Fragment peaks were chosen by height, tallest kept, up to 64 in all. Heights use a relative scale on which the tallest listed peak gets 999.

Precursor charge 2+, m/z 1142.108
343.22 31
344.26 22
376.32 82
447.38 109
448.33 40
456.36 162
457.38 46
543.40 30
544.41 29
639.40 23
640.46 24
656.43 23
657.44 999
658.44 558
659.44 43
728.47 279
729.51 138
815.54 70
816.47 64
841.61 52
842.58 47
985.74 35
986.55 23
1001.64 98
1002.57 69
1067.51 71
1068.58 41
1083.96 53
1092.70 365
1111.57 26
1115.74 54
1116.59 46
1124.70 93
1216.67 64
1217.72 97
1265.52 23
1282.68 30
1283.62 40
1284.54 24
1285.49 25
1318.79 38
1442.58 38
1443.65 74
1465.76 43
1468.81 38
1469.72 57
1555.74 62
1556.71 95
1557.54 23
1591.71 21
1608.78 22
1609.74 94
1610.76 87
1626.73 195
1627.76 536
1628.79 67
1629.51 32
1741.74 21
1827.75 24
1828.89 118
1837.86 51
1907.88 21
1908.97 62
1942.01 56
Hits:
1) (tmt)-IISNASC(triox)TTNC(cam)LAPLAK(tmt): leaning
Measured neutral mass: 2282.201 Da
Peak labels:
343.22  b1
376.32  y1
447.38  y2
448.33  y2 iso1
456.36  b2
457.38  b2 iso1
639.40  b4-H2O
657.44  y4 or b4
728.47  b5 or y5
815.54  b6
841.61  y6
1001.64  y7
1002.57  y7 iso1
1067.51  b8
1068.58  b8 iso1
1115.74  y8
1116.59  y8 iso1
1216.67  y9
1265.52  b10-NH3
1282.68  b10
1442.58  b11
1468.81  y11
1609.74  b13-NH3 or y13-NH3
1626.73  b13 or y13
1827.75  y15
1907.88  b16

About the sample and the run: Origin (species): Homo sapiens. Experimental condition: fraction: 18. Protein cleavage by trypsin. Setup: Orbitrap Fusion Lumos, CID. Fragment masses are of low resolution, good to about 0.5 m/z.